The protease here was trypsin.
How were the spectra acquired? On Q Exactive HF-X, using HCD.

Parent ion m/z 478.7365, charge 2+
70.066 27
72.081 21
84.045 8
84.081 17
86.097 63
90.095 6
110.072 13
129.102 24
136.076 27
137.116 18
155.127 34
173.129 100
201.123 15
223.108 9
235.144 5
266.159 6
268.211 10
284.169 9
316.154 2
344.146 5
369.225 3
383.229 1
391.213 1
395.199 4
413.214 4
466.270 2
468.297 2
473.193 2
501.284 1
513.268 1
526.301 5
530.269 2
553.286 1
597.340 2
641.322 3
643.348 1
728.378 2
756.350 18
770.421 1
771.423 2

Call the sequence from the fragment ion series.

Precursor m/z = 478.7365, charge = 2+, neutral mass = 955.458 Da.

The y ions, taken from the C-terminus, build up from water plus a proton (19.018):
y1 155.127: +136.109 = K(+8.01)
y2 284.169: +129.042 = E
y3 413.214: +129.045 = E
y4 526.301: +113.087 = L/I
y5 641.322: +115.021 = D
y6 756.350: +115.028 = D
Gap between the last y ion and the whole peptide (MH+): 200.12 = possibly L/I + S, or T + V

b series, N-terminal residue first, counted from a proton (1.007):
b2 201.123: +200.116 = possibly L/I + S, or T + V
b3 316.154: +115.031 = D

Putting the steps together: {200.116}DDLEEK[+8.0142]. This is not a full sequence. I and L are not distinguished.

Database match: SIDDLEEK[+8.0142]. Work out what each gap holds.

200.116: SI, 200.116 by calculation
Whole peptide: calculated 955.459 Da, measured 955.458.

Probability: 99%
Annotation:
- y(1), 155.127
- y(2), 284.169
- y(3), 413.214
- y(4), 526.301
- y(5), 641.322
- y(6), 756.350
- b(2), 201.123
- b(3), 316.154
- y(1)-18, 137.116
- y(2)-18, 266.159
- y(3)-18, 395.199
- a(2), 173.129
- IDD internal, 344.146
- E-18 immonium, 84.045
- L/I immonium, 86.097